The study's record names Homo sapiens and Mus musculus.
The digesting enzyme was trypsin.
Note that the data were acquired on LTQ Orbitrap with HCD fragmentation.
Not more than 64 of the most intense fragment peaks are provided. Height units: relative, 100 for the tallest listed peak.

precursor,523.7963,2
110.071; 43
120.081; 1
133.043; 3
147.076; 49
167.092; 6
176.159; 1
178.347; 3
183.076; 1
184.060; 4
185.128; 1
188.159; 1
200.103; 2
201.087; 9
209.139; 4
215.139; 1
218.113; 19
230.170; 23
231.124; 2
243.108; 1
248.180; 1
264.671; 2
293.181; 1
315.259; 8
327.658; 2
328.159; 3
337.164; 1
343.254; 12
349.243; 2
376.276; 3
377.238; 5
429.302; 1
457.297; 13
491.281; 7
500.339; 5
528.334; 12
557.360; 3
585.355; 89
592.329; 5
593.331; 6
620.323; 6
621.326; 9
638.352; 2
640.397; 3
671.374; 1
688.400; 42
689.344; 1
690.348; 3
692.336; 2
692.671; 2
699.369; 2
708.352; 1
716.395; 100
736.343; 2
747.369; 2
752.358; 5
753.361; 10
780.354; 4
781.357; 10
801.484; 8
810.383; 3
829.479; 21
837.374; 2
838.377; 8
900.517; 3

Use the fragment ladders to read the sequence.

The precursor has m/z 523.7963 and charge 2+, which gives a neutral mass of 1045.578 Da.

b series | from N-terminus | start H+ (1.007):
b1 343.254: +342.247 = L/I with the terminal +229.16
b2 457.297: +114.043 = N
b3 528.334: +71.037 = A
b4 585.355: +57.021 = G
b5 716.395: +131.040 = M
b6 829.479: +113.084 = L/I
b7 900.517: +71.038 = A
The last b ion falls 128.06 short of MH+ minus water, which corresponds to Q

Calculated mass 1045.579 Da; matched peptide (+229.16)-INAGMLAQ. Note that the steps do not separate L from I.

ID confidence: 99%
Fragment assignments: 716.395: b5; 585.355: b4; 147.076: y1; 688.400: a5; 230.170: whole tag; 829.479: b6; 218.113: y2; 457.297: b2; 343.254: b1; 528.334: b3; 201.087: y2-NH3; 801.484: a6; 315.259: a1; 500.339: a3; 900.517: b7; 557.360: a4; 699.369: b5-NH3; 200.103: y2-H2O; 429.302: a2; 185.128: internal-LA; 243.108: internal-NAG